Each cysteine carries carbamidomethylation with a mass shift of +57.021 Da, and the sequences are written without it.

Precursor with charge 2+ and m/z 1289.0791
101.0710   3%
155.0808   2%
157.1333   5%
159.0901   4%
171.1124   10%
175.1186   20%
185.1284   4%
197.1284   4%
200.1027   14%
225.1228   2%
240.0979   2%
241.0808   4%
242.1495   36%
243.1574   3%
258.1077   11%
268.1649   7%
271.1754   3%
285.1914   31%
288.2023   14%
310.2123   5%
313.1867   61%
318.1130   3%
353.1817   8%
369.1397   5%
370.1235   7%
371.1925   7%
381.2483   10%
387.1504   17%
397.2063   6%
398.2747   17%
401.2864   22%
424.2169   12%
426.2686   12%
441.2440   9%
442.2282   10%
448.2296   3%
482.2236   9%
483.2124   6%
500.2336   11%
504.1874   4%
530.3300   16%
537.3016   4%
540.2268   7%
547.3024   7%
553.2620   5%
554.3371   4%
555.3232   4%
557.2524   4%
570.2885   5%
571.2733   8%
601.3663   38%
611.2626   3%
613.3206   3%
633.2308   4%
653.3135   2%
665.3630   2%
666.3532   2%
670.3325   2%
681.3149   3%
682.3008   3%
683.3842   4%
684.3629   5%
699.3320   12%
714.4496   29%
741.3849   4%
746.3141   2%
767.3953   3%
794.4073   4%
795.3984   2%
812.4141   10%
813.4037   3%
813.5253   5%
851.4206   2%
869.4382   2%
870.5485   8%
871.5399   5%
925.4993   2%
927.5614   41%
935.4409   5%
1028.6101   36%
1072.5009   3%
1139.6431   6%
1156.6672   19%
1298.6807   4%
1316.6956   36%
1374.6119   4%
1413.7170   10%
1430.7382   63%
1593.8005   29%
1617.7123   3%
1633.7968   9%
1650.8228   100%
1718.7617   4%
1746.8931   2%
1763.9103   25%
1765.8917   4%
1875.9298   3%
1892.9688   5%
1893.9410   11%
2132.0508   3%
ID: DAMWELLTNESTNHSWDVLCR (0.90)
Calculated mass: 2576.1424 Da
Backbone bonds with an ion: 12 of 20
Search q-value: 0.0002
Neutral mass: 2576.144 Da
Order not fixed by the main ion series: D1-M3, N9-E10, S11-N13, S15-D17, L19-C20
What each peak is:
y1 175.1186
y3 448.2296
y4 547.3024
y7 935.4409
y8 1072.5009
y11 1374.6119
y13 1617.7123
y14 1718.7617
b3 318.1130
b4 504.1874
b5 633.2308
b6 746.3141
Imm-W 159.0901

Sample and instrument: Proteolytic enzyme: trypsin. Spectrometer: Orbitrap Fusion Lumos.